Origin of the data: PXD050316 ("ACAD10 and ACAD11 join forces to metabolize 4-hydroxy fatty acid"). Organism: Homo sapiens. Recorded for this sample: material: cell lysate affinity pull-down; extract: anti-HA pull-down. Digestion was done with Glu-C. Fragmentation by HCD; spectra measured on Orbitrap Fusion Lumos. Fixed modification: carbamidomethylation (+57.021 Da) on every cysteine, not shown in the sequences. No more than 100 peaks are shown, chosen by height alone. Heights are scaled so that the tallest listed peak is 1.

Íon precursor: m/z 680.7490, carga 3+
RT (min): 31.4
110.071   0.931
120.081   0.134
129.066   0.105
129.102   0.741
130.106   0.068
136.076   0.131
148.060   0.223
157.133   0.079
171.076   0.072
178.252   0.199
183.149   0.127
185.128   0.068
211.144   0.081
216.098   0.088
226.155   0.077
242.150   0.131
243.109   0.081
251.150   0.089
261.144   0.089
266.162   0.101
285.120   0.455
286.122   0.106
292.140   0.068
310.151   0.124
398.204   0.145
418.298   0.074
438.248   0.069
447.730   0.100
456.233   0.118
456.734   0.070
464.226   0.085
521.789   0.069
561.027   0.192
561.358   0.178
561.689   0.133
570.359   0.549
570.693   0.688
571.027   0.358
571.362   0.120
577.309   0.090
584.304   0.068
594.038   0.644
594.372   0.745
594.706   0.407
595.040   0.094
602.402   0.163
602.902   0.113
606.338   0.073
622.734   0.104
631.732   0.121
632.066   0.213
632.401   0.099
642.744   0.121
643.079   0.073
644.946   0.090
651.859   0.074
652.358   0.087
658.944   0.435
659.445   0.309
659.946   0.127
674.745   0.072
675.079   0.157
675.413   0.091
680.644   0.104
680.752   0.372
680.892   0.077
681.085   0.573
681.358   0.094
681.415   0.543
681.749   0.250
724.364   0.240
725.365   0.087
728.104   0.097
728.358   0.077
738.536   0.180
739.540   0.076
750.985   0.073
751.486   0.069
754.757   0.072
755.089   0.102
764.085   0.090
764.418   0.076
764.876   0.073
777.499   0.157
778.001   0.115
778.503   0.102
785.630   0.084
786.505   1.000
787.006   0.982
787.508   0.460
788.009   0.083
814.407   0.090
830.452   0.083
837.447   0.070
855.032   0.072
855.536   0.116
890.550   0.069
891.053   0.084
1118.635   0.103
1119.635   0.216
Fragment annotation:
ion	m/z
y1	148.060
y2	261.144
y7	724.364
y8	837.447
y13++	651.859
b6	738.536
b7++	418.298
b11++	602.402
b12++	658.944
b14++	750.985
b15++	786.505
b16++	855.032
b17++	890.550
b15-H2O++	777.499
prec-H2O+++	674.745
prec-NH3+++	675.079
prec+++	680.752
internal-PSAHA	464.226
internal-PSAHAI	577.309
imm H	110.071
b11++ isotope	602.902
y13++ isotope	652.358
b12++ isotope	659.445
b12++ 2nd isotope	659.946
prec-NH3+++ isotope	675.413
prec+++ isotope	681.085
prec+++ 2nd isotope	681.415
prec+++ 3rd isotope	681.749
y7 isotope	725.365
b6 isotope	739.540
b14++ isotope	751.486
b15-H2O++ isotope	778.001
b15-H2O++ 2nd isotope	778.503
b15++ isotope	787.006
b15++ 2nd isotope	787.508
b15++ 3rd isotope	788.009
b16++ isotope	855.536
b17++ isotope	891.053
Shortlist:
1. LVLRKKPPGTLLPSAHAIE [near certain]
Formula: C94H162N26O24 | Theoretical neutral mass: 2039.2255 Da | Mass error: -0.2 ppm | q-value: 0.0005 | Protein: Acyl-CoA dehydrogenase family member 10 (ACAD10, Q6JQN1) | Location: 309-327 | Species: Homo sapiens | Peptide ends: one end was not made by the enzyme